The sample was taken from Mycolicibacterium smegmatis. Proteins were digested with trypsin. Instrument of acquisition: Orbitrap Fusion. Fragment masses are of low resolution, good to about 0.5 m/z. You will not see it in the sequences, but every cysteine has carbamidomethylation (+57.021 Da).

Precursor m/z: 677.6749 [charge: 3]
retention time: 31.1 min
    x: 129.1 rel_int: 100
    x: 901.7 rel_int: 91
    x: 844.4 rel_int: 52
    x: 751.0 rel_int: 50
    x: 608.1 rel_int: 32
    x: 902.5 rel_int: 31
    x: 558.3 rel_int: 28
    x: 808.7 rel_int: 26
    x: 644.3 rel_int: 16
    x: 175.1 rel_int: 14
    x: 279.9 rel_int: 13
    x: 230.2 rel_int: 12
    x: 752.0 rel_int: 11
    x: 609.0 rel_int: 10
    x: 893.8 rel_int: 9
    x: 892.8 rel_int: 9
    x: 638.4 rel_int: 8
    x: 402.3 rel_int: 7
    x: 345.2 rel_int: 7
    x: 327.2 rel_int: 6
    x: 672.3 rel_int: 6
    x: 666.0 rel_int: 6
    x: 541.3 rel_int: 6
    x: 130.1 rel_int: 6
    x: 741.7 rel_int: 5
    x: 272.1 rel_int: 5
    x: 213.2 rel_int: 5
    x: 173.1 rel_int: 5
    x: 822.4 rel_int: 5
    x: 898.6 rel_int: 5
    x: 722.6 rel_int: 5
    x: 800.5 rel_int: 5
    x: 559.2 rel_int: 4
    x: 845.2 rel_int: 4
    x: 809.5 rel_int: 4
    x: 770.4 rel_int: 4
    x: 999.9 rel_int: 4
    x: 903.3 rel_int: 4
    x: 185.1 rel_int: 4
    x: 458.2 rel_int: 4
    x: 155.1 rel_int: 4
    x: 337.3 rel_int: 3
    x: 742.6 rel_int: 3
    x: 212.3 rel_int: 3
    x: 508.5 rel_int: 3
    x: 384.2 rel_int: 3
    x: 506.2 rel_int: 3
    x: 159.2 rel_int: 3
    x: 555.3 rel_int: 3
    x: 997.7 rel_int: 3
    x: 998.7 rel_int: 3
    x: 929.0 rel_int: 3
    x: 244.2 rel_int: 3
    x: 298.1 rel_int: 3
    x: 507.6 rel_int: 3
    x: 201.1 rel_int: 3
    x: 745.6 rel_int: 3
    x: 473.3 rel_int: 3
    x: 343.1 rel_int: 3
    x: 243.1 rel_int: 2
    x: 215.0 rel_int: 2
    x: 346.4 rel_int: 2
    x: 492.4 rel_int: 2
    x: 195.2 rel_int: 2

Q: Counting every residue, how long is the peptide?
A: A total of 19 residues.

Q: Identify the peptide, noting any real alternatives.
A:
* TKDADGNDTVVLEDGGIRR [0.99]

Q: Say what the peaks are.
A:
175.1: y(1)
230.2: b(2)
279.9: y(5)^2
327.2: b(3)-H2O
345.2: b(3)
558.3: y(5)
559.2: y(5) 13C
608.1: y(11)^2
638.4: y(18)-H2O^3 or y(18)-NH3^3
644.3: y(18)^3
722.6: y(13)^2
751.0: y(14)^2
808.7: y(15)^2
844.4: y(16)^2
892.8: y(17)-H2O^2 or y(17)-NH3^2
901.7: y(17)^2
929.0: b(18)^2

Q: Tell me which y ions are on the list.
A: y1, y5, y11, y13, y14, y15, y16, y17 and y18.

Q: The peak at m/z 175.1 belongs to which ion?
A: The signal at m/z 175.1 corresponds to y(1), namely the last residue (R), charge 1+.

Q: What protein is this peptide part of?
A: Acyl-CoA dehydrogenase (MSMEG_5199, A0R2Q7), residues 196 to 214.

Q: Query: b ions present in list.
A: b2, b3 and b18.